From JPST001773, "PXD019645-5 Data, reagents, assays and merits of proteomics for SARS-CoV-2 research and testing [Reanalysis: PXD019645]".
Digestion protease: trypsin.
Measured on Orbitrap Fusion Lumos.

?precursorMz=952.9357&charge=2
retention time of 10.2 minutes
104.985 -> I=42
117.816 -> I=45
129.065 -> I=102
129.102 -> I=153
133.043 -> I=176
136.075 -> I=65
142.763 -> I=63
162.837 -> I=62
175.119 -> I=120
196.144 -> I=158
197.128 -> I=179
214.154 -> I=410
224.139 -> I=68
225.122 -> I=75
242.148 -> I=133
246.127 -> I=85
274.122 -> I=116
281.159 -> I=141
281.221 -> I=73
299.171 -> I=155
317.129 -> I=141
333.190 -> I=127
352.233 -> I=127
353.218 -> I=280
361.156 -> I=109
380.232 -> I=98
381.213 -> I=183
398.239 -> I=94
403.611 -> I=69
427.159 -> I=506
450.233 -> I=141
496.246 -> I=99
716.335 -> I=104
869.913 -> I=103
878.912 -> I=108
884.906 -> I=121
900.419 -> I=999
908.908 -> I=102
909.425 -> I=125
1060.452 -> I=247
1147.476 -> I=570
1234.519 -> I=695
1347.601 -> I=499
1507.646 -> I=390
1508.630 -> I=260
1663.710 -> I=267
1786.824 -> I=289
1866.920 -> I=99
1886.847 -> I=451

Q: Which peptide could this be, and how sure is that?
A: QIGVC(cam)LSSC(cam)PSGYYGTR
Reliability: 0.99

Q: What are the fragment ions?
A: 175.119 [y1] | 333.190 [y3] | 496.246 [y4] | 716.335 [y6] | 900.419 [y8] | 1060.452 [y9] | 1147.476 [y10] | 1234.519 [y11] | 1347.601 [y12] | 1507.646 [y13] | 1663.710 [y15] | 242.148 [b2] | 299.171 [b3] | 398.239 [b4] | 224.139 [b2-H2O] | 225.122 [b2-NH3] | 281.159 [b3-H2O] | 380.232 [b4-H2O] | 381.213 [b4-NH3] | 214.154 [a2] | 246.127 [int(C(cam)L-CO)] | 274.122 [int(C(cam)L)] | 317.129 [int(GVC(cam))] | 361.156 [int(C(cam)LS)] | 133.043 [imm C(cam)] | 136.075 [imm Y]

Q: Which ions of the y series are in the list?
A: y1, y3, y4, y6, y8, y9, y10, y11, y12, y13 and y15.

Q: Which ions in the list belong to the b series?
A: b2, b3 and b4.